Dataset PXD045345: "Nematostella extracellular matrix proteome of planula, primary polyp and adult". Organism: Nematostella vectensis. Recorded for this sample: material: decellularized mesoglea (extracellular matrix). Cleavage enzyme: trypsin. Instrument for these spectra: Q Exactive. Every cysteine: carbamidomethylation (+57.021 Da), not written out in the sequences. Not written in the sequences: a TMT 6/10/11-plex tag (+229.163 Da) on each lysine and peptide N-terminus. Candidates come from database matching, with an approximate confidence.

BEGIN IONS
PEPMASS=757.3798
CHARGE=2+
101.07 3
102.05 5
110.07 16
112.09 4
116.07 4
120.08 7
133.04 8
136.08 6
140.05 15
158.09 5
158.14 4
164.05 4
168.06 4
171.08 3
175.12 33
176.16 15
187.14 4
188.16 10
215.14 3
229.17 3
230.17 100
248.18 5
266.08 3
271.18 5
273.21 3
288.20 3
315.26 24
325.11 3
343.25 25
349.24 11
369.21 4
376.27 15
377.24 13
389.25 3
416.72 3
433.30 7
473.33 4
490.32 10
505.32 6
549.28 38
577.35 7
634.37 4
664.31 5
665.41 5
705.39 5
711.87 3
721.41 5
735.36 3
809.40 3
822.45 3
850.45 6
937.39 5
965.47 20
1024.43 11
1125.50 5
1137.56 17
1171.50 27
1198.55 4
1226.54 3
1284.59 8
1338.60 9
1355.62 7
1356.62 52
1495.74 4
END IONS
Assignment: IFSGSEDCTIR, near certain
Precursor error: +0.3 ppm
Explained intensity: 56%
Cleavages seen: 10 of 10
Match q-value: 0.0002
Taxon: Nematostella vectensis
Identified fragments:
102.05	E immonium
112.09	R-NH3 immonium
120.08	F immonium
133.04	C(cam) immonium
158.09	y1-NH3
175.12	y1
230.17	cleaved tag
271.18	y2-NH3
288.20	y2
315.26	a1
343.25	b1
389.25	y3
490.32	b2
549.28	y4
577.35	b3
634.37	b4
664.31	y5
721.41	b5
822.45	a6
850.45	b6
937.39	y8
965.47	b7
1024.43	y9
1125.50	b8
1171.50	y10
1226.54	b9